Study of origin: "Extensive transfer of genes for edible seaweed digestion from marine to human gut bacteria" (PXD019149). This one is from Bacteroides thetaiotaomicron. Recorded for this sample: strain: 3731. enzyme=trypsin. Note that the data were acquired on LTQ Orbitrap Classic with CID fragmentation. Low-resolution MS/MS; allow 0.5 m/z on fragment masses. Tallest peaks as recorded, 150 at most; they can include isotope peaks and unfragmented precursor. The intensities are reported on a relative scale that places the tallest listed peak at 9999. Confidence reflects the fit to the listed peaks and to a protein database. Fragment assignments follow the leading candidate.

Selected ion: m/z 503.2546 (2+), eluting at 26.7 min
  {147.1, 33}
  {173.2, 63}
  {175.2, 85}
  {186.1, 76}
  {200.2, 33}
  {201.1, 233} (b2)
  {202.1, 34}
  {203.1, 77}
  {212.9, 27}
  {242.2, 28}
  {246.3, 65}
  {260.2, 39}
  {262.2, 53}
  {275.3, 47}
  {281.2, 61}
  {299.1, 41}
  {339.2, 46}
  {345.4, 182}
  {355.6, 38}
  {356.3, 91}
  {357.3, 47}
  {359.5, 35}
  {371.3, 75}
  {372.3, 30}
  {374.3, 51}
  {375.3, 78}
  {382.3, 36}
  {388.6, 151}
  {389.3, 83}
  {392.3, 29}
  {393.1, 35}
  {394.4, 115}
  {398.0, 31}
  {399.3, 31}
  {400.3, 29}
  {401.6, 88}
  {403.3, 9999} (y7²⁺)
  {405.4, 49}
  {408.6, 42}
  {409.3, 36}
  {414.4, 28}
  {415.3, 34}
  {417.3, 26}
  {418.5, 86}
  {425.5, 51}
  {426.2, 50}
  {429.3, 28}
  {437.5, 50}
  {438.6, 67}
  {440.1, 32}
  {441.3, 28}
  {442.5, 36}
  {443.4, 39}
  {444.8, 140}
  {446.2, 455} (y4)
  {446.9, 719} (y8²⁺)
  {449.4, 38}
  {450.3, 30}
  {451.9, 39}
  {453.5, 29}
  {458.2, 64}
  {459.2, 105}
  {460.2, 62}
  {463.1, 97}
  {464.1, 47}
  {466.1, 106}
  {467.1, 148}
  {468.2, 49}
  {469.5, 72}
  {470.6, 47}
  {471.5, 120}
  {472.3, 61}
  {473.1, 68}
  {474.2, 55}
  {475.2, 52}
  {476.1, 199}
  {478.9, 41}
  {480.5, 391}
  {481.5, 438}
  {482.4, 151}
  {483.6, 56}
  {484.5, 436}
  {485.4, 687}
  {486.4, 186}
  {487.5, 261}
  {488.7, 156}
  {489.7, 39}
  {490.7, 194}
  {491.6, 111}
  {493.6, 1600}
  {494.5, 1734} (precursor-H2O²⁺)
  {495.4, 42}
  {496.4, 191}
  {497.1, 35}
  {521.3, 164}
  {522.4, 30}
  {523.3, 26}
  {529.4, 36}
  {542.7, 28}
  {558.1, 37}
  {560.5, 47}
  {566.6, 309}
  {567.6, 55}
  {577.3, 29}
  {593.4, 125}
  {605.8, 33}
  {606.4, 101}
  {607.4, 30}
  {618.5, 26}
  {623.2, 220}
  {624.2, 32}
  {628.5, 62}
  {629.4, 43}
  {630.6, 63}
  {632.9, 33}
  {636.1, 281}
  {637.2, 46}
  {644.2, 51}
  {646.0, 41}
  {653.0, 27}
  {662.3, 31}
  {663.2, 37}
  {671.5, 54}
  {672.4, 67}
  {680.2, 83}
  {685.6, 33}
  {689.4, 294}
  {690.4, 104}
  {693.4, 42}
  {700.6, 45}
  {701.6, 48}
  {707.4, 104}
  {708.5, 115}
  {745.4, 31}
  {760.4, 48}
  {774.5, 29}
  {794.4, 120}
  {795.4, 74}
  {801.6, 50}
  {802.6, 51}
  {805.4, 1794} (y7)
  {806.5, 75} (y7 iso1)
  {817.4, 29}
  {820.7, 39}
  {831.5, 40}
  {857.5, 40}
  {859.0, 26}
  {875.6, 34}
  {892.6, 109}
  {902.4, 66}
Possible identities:
- ISPDM(ox)SIAR: confident, 99%
Elemental formula: C41H72N12O15S; Monoisotopic mass: 1004.4961 Da; Intensity explained: 53%; Order not shown by the fragments: P3-M5, S6-R9